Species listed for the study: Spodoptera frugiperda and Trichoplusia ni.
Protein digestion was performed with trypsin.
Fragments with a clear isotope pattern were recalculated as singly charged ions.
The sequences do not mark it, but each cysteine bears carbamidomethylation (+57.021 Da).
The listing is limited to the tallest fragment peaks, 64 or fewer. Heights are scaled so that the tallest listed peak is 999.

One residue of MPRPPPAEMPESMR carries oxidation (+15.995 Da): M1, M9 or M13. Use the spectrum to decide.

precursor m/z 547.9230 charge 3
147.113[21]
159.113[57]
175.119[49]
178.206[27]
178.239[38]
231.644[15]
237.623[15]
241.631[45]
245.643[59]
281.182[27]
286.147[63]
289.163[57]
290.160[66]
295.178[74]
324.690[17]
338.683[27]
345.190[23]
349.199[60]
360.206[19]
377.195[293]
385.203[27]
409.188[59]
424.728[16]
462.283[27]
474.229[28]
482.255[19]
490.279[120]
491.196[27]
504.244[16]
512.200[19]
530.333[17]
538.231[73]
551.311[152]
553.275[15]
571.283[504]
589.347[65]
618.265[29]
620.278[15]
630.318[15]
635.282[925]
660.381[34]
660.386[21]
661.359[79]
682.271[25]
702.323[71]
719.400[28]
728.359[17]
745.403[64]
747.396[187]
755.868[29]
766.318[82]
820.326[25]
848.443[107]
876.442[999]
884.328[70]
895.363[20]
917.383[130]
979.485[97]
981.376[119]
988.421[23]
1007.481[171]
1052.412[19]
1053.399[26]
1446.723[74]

Modified at M13: MPRPPPAEMPESM[+15.9949]R. y_4 at 538.231, y_5 at 635.282 and b_9 at 1007.481 can be matched with the modification on M13, but not with it on M9. Putting the modification on M13 matches y_5 at 635.282, b_7 at 747.396 and b_8 at 876.442; putting it on M1 does not.

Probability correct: 0.99
Fragment assignments: 876.44 -> b_8, 635.28 -> y_5, 571.28 -> y_5-64, 747.40 -> b_7, 1007.48 -> b_9, 848.44 -> a_8, 979.49 -> a_9, 766.32 -> y_6, 1446.72 -> y_13-64, 538.23 -> y_4, 702.32 -> y_6-64, 290.16 -> b_5^2, 409.19 -> y_3, 175.12 -> y_1, 241.63 -> b_4^2, 755.87 -> y_13^2, 719.40 -> a_7, 474.23 -> y_4-64, 385.20 -> b_3, 338.68 -> b_6^2, 345.19 -> y_3-64, 895.36 -> y_7, 482.26 -> b_4, 504.24 -> b_9^2, 620.28 -> y_11-18^2